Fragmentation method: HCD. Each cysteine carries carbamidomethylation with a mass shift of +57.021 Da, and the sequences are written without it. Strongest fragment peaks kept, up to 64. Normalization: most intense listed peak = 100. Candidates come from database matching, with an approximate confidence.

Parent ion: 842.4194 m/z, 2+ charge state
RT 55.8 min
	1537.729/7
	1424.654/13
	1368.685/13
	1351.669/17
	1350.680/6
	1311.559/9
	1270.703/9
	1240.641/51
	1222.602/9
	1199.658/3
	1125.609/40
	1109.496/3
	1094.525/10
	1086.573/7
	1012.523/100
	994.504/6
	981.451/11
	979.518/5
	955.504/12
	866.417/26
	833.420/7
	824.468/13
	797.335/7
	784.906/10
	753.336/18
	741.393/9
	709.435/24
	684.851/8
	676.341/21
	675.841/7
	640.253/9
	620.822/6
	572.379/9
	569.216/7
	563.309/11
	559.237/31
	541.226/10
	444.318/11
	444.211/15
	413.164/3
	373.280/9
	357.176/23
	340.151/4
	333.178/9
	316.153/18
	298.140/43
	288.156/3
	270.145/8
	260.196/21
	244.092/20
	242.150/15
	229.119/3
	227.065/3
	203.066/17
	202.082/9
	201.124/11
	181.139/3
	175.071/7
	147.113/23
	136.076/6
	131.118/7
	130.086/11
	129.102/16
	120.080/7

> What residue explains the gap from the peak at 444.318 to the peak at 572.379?
Observed difference: 128.061. Matching residue: glutamine (Q). Residue mass: 128.059.

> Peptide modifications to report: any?
No modification to report.

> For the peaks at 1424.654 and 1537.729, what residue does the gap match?
Observed 113.075, residue mass 113.084, matched to leucine or isoleucine (L/I).

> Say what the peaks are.
147.113: y1 | 260.196: y2 | 373.280: y3 | 444.318: y4 | 572.379: y5 | 709.435: y6 | 824.468: y7 | 955.504: y8 | 1012.523: y9 | 1125.609: y10 | 563.309: y10^2 | 1240.641: y11 | 620.822: y11^2 | 1368.685: y12 | 684.851: y12^2 | 741.393: y13^2 | 784.906: y14^2 | 203.066: b2 | 316.153: b3 | 444.211: b4 | 559.237: b5 | 1311.559: b12 | 1424.654: b13 | 1537.729: b14 | 129.102: y1-H2O | 130.086: y1-NH3 | 994.504: y9-H2O | 1350.680: y12-H2O | 1351.669: y12-NH3 | 675.841: y12-H2O^2 | 676.341: y12-NH3^2 | 298.140: b3-H2O | 541.226: b5-H2O | 175.071: a2 | 288.156: a3 | 833.420: prec-H2O^2 | 201.124: internal-SL | 229.119: internal-DI | 242.150: internal-LQ | 244.092: internal-QD | 357.176: internal-LQD

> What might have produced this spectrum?
DSLQDIGMDHQALLK 99%

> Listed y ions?
y1, y2, y3, y4, y5, y6, y7, y8, y9, y10, y11, y12, y13 and y14.

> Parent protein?
Nucleobindin-2 (NUCB2, P80303), residues 123 to 137.

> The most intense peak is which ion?
The signal at m/z 1012.523 corresponds to y9, namely the last 9 residues (GMDHQALLK), charge 1+.

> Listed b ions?
b2, b3, b4, b5, b12, b13 and b14.